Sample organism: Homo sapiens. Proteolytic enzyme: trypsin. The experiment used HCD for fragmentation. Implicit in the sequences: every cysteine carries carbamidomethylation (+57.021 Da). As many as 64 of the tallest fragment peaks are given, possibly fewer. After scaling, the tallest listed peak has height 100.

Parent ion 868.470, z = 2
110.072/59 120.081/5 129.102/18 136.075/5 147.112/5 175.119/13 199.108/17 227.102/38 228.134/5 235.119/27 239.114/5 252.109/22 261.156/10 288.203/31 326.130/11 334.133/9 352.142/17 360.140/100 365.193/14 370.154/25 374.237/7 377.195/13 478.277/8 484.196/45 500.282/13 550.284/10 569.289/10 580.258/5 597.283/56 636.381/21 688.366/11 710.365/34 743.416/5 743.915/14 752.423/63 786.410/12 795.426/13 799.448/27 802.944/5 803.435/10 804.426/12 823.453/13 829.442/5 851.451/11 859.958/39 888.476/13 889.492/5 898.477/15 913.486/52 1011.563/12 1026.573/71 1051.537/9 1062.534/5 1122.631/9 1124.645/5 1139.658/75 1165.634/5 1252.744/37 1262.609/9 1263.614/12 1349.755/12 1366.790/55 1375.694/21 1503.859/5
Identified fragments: 147.112 is y1 +K, 636.381 is y5, 799.448 is y6 +Y, 913.486 is y7 +N, 1026.573 is y8 +L, 1139.658 is y9 +L, 1252.744 is y10 +L, 1366.790 is y11 +N, 1503.859 is y12 +H, 752.423 is y12(2+), 802.944 is y13(2+) +T, 370.154 is b3 +MTH, 484.196 is b4 +N, 597.283 is b5 +L, 710.365 is b6 +L, 823.453 is b7 +L, 795.426 is b13(2+), 129.102 is y1-H2O, 1122.631 is y9-NH3, 1349.755 is y11-NH3, 743.915 is y12-NH3(2+), 352.142 is b3-H2O, 580.258 is b5-NH3, 786.410 is b13-H2O(2+), 569.289 is a5, 859.958 is parent-NH3(2+), 228.134 is internal-NL, 239.114 is internal-TH, 252.109 is internal-HN, 365.193 is internal-HNL, 478.277 is internal-HNLL, 110.072 is immonium H, 136.075 is immonium Y
Plausible peptides: {"MTHNLLLNYGLYRK": "99%"}
Mods: none
Chemical formula: C79H126N22O20S
Theoretical neutral mass: 1734.9239 Da
Intensity explained: 65%
Order not shown by the fragments: G10-R13